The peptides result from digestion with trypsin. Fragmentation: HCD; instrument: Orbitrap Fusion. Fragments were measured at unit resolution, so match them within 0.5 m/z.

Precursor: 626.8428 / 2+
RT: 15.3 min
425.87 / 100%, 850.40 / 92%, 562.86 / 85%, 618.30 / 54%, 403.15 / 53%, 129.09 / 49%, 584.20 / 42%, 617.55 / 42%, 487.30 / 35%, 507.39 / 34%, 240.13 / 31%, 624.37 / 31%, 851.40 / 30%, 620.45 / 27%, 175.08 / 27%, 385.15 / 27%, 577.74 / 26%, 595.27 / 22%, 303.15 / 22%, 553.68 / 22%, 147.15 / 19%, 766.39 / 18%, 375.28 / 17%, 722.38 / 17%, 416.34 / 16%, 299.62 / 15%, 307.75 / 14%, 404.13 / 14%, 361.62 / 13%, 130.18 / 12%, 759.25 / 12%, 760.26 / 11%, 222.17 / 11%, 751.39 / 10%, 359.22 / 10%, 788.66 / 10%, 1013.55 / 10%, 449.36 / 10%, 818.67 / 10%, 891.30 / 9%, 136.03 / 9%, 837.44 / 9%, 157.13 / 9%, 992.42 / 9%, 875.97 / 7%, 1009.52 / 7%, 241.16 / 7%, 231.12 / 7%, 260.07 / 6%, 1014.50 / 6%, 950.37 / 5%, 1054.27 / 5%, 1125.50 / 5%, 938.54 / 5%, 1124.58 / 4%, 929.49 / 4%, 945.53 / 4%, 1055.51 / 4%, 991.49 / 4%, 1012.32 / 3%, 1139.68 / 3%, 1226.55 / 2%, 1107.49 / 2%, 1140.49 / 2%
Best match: (pyro)-QKYPEHAIRK
Confidence in the match: 0.99
Alternatives: nothing close
Mods: cyclisation to pyroglutamate on the N-terminus | Error: -1.1 ppm | Matched intensity: 56% | Organism: Mus musculus | Precursor neutral mass: 1251.671 Da
Ion assignments: y1 +K at 147.15; y2 +R at 303.15; y3 +I at 416.34; y4 +A at 487.30; y5 +H at 624.37; y7 +PE at 850.40; y7++ at 425.87; y8 +Y at 1013.55; y8++ at 507.39; b2 +(pyro)-QK at 240.13; b3 +Y at 403.15; b6 +PEH at 766.39; b7 +A at 837.44; b8 +I at 950.37; y1-H2O at 129.09; y9-NH3 at 1124.58; b2-H2O at 222.17; b3-H2O at 385.15; a3 at 375.28; p-H2O++ at 618.30; imm. Y at 136.03; b3 isotope at 404.13; y7 isotope at 851.40; y8 isotope at 1014.50